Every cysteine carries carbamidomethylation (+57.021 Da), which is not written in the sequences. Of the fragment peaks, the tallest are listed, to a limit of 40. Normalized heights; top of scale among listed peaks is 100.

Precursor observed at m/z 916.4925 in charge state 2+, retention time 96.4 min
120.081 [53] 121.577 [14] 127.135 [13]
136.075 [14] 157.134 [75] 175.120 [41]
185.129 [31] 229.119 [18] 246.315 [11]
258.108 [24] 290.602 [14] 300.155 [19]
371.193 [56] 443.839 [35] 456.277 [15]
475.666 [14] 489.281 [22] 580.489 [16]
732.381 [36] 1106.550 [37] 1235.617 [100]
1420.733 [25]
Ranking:
1. ALIDAIENFLGWNTVR, fairly high, 90%
Mods: none
Monoisotopic mass: 1830.9628 Da
Precursor error: +4.2 ppm
Explained intensity: 58%
Bond coverage: 5 of 15
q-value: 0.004
Peak identities: 175.120 [y1]; 489.281 [y4]; 732.381 [y6]; 1235.617 [y10]; 185.129 [b2]; 157.134 [a2]; 229.119 [internal ID]; 300.155 [internal IDA]; 120.081 [imm F]

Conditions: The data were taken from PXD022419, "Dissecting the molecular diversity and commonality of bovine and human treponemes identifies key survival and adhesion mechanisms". Experimental condition: material: cell pellet. Protein cleavage by trypsin. Tandem mass spectra were obtained on Q Exactive.